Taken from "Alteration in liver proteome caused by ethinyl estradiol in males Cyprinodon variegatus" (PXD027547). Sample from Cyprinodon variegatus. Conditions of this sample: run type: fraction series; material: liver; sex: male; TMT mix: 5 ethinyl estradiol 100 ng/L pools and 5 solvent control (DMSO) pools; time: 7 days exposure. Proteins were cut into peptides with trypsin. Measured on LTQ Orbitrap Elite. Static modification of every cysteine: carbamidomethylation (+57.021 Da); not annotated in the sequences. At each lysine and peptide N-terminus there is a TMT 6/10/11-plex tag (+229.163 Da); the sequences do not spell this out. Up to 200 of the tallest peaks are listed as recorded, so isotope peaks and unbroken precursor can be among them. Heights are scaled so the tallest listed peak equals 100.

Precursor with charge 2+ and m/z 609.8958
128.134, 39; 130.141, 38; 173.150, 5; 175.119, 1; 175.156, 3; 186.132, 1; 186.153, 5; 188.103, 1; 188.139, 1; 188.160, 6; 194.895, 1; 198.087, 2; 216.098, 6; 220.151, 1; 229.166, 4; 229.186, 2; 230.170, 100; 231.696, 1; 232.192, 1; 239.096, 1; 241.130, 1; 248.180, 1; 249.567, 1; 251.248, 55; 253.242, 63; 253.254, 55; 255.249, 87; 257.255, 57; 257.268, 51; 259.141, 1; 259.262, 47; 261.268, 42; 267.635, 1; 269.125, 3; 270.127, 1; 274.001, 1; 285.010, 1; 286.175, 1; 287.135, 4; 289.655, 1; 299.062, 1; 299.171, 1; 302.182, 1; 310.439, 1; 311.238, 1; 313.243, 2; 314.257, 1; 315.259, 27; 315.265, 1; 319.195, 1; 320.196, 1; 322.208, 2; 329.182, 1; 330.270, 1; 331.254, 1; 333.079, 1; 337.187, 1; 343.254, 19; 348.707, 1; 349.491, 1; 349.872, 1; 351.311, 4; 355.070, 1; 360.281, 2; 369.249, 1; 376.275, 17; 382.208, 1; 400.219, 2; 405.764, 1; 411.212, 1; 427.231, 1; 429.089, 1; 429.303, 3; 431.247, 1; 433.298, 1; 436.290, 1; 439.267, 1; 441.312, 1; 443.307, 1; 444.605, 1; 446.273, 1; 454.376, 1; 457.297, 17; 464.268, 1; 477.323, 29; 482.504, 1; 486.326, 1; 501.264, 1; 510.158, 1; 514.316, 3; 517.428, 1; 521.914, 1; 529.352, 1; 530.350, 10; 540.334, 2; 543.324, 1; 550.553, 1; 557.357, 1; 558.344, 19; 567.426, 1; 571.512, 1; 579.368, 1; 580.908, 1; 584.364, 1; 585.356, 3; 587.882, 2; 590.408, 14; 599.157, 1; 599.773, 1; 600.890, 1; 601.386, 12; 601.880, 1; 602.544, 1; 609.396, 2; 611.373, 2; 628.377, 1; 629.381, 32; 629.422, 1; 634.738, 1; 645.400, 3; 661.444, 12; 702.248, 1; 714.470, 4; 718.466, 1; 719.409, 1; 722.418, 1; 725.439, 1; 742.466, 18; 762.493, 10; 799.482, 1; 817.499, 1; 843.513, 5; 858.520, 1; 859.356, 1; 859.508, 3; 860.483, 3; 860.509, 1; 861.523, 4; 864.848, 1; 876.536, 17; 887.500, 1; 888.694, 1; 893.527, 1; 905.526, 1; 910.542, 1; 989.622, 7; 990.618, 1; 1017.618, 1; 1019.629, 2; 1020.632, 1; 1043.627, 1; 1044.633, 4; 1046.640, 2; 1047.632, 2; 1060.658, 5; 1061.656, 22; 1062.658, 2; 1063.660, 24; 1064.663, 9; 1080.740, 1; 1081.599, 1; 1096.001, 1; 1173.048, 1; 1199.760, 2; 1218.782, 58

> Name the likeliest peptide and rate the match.
INTAITK (0.98)

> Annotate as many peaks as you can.
128.134 (reporter); 130.141 (reporter); 230.170 (tag ion); 269.125 (int NTA-H2O); 270.127 (int NTA-H2O isotope); 286.175 (int TAI); 287.135 (int NTA); 315.259 (a1); 343.254 (b1); 376.275 (y1); 400.219 (int NTAI); 429.303 (a2); 457.297 (b2); 477.323 (y2); 530.350 (a3); 540.334 (b3-H2O); 558.344 (b3); 590.408 (y3); 600.890 (prec-H2O 2+); 601.386 (prec-NH3 2+); 629.381 (b4); 661.444 (y4); 714.470 (a5); 725.439 (b5-NH3); 742.466 (b5); 762.493 (y5); 843.513 (b6); 858.520 (y6-H2O); 859.508 (y6-NH3); 860.509 (y6-NH3 isotope); 876.536 (y6); 1218.782 (prec)

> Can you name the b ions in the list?
b1, b2, b3, b4, b5 and b6.